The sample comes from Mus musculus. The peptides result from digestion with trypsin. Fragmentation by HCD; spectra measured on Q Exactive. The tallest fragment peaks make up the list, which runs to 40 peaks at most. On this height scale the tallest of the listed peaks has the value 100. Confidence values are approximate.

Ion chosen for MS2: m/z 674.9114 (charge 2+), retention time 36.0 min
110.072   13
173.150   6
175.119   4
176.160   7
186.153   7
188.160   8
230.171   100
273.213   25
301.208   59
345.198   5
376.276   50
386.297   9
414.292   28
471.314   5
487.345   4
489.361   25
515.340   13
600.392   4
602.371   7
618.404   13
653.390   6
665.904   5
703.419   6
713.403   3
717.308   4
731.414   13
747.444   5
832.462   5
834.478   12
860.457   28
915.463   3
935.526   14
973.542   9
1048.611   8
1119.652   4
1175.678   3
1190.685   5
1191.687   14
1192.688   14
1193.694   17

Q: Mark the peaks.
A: cleaved tag (230.171); b1 (301.208); y1 (376.276); b6 (860.457); b2 (414.292); y2 (489.361); a1 (273.213); y6 (935.526); y3 (618.404); b5 (731.414); b3 (515.340); y5 (834.478); b7 (973.542); a2 (386.297); y7 (1048.611); b4 (602.371); a5 (703.419); y4 (747.444); a6 (832.462); precursor-H2O^2+ (665.904); a3 (487.345); y3-H2O (600.392); b5-H2O (713.403)

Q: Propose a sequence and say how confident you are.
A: [+229.1629]-ALTSEEIK[+229.1629], 99%